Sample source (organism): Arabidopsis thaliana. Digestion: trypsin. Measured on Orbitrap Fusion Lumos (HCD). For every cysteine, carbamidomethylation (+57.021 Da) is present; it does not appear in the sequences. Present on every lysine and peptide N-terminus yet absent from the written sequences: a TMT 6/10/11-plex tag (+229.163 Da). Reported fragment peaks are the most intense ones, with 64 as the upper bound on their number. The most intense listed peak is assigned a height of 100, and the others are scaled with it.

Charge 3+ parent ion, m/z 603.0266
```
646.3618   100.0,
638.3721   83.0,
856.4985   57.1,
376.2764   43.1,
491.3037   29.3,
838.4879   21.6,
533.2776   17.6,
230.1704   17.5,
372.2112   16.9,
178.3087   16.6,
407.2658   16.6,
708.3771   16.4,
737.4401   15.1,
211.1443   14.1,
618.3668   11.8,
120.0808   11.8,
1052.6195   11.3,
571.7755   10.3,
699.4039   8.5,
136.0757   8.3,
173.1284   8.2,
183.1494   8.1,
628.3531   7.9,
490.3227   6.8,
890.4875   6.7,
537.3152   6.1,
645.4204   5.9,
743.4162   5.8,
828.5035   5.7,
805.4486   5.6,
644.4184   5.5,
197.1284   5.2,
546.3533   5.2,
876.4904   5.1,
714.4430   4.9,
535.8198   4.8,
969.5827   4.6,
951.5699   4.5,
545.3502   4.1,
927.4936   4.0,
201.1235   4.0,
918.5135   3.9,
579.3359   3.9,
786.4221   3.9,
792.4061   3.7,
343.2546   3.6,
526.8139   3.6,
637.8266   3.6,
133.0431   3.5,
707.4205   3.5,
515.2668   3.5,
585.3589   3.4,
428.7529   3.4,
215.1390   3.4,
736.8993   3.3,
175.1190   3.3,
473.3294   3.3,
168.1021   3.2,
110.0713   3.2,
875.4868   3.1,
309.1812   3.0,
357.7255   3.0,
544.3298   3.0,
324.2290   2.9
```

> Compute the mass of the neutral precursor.
1806.058 Da, i.e. (m/z − 1.00728) × 3.

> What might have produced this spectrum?
- ESSIPLITVFDK, high

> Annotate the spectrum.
{"imm. F": 120.08, "internal SI-CO": 173.13, "internal IP-CO": 183.15, "internal IT-H2O": 197.13, "internal SI": 201.12, "internal IP": 211.14, "internal IT": 215.14, "intact tag": 230.17, "internal IPL": 324.23, "y1": 376.28, "y2": 491.30, "b3-H2O": 515.27, "b3": 533.28, "a4": 618.37, "b4-H2O": 628.35, "y3": 638.37, "b4": 646.36, "y4": 737.44, "b5": 743.42, "a6": 828.50, "y5": 838.49, "b6": 856.50, "y6": 951.57, "b7": 969.58, "b8-H2O": 1052.62}

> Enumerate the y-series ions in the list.
y1, y2, y3, y4, y5 and y6.

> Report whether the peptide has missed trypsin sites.
Count: 0.

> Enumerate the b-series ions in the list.
b3, b4, b5, b6 and b7.